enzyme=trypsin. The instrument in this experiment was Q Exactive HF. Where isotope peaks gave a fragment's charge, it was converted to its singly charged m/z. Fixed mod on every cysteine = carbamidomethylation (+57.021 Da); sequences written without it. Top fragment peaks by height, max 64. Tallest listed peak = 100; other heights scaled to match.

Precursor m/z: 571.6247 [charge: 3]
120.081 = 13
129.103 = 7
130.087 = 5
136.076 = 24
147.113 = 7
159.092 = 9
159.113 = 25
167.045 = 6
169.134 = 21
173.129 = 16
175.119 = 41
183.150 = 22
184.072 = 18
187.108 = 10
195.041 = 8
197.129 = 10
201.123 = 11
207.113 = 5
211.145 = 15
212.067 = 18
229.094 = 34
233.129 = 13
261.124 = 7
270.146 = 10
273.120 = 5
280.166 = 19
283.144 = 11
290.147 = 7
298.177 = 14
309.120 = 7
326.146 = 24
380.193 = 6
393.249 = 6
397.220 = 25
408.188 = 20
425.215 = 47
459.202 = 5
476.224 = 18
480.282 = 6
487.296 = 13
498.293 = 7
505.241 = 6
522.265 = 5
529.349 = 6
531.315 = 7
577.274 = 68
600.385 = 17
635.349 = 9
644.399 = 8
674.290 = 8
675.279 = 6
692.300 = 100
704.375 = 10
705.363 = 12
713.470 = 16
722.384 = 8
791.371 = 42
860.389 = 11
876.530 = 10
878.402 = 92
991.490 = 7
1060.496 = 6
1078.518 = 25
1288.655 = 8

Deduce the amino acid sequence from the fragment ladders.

From precursor m/z 571.6247 and charge 3+, the neutral mass comes to 1711.852 Da.

y series | from C-terminus | start H2O + H+ (19.018):
y1 175.119: +156.101 = R
y2 290.147: +115.028 = D
y3 476.224: +186.077 = W
y4 577.274: +101.050 = T
y5 692.300: +115.026 = D
y6 791.371: +99.071 = V
y7 878.402: +87.031 = S
y8 991.490: +113.088 = L/I
y9 1078.518: +87.028 = S
y11 1288.655: +210.137 = a mass that would fit L/I + P
MH+ - last y ion: 424.20 = a gap of unknown composition

b ladder, read from the N-terminal end, beginning with a proton (1.007):
b2 229.094: +228.087 = a mass that would fit M + P, or N + N
b3 326.146: +97.052 = P
b4 425.215: +99.069 = V
b5 522.265: +97.050 = P
b6 635.349: +113.084 = L/I
b7 722.384: +87.035 = S

Putting the steps together: (228.087 Da)PVPLSLSVDTWDR. This is not a full sequence. L stands for leucine or isoleucine, which have the same mass.

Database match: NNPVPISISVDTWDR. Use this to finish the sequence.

The gap of 228.087 is NN, calculated 228.086.
The peptide's calculated mass is 1711.853 Da.

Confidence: almost certain, 99%
Assigned peaks: y1 = 175.119; y2 = 290.147; y3 = 476.224; y4 = 577.274; y5 = 692.300; y6 = 791.371; y7 = 878.402; y8 = 991.490; y9 = 1078.518; y11 = 1288.655; b2 = 229.094; b3 = 326.146; b4 = 425.215; b5 = 522.265; b6 = 635.349; b7 = 722.384; y2-NH3 = 273.120; y3-NH3 = 459.202; y5-H2O = 674.290; y5-NH3 = 675.279; y7-H2O = 860.389; b2-NH3 = 212.067; b3-NH3 = 309.120; b4-NH3 = 408.188; b5-NH3 = 505.241; b7-H2O = 704.375; b7-NH3 = 705.363; a4 = 397.220; int(SV-CO) = 159.113; int(PV-CO) = 169.134; int(IS-CO) = 173.129; int(PI-CO) = 183.150; int(SV) = 187.108; int(PV) = 197.129; int(IS) = 201.123; int(PI) = 211.145; int(PIS-H2O) = 280.166; int(PIS) = 298.177; int(PISIS) = 498.293; immonium W = 159.092